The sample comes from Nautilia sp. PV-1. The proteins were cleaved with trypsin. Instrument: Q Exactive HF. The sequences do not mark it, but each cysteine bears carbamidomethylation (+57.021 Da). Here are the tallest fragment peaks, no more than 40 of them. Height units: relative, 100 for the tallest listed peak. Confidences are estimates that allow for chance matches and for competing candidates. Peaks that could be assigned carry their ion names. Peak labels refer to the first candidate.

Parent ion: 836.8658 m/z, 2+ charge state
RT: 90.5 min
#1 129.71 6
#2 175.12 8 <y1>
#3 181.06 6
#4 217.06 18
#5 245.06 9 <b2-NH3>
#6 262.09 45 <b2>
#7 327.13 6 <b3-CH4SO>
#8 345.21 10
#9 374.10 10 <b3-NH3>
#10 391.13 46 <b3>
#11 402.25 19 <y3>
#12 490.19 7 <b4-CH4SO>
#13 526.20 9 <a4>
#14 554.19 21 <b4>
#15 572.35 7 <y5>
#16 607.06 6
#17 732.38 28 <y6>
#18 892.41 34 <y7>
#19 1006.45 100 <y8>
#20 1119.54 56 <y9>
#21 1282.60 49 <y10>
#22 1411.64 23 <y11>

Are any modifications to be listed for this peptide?
Yes, the peptide carries oxidation on M1.

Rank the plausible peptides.
M[Oxidation]NEYINCCGLNIR, probability 0.99

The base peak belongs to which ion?
Assignment for m/z 1006.45: y8, i.e. the last 8 residues (NCCGLNIR), charge 1+.

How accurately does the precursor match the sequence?
Calculated m/z 836.8656 implies an error of +0.2 ppm.

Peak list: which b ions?
b2, b3 and b4.